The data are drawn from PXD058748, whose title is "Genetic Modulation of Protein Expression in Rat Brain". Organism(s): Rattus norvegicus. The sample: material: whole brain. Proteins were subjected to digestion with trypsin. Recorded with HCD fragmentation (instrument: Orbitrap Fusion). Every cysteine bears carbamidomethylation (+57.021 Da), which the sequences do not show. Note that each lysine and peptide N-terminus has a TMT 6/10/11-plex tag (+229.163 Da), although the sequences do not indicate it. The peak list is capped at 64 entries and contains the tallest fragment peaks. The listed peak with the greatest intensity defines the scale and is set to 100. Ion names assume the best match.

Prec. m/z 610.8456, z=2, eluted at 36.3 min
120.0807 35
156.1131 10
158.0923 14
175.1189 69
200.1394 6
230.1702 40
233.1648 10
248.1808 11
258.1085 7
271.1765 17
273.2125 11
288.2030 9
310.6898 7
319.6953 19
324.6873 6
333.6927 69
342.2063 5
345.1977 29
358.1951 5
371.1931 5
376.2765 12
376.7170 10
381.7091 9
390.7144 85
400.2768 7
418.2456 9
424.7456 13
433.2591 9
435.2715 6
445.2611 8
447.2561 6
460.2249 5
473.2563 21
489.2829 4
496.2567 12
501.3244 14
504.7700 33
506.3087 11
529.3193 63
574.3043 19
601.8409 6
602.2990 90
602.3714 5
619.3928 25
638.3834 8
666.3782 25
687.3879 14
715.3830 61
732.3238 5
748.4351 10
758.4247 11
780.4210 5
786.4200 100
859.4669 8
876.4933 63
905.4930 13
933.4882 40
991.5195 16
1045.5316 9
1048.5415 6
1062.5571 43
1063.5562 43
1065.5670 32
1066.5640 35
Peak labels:
120.0807 → immonium F
158.0923 → y1-NH3
175.1189 → y1
230.1702 → intact tag
258.1085 → int QE
271.1765 → y2-NH3
288.2030 → y2
345.1977 → b1
371.1931 → int QEI
418.2456 → y3-NH3
435.2715 → y3
445.2611 → a2
473.2563 → b2
489.2829 → y4-NH3
506.3087 → y4
574.3043 → a3
601.8409 → parent-H2O++
602.2990 → b3
602.3714 → y5-NH3
619.3928 → y5
687.3879 → a4
715.3830 → b4
748.4351 → y6
758.4247 → a5
786.4200 → b5
859.4669 → y7-NH3
876.4933 → y7
905.4930 → a6
933.4882 → b6
Candidate: DQEIAFLR
Confidence in the match: high, 99%
Precursor error: +0.2 ppm
Bonds covered: 7 of 7
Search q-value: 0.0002
Measured neutral mass: 1219.677 Da
Residues whose order the peaks leave open: none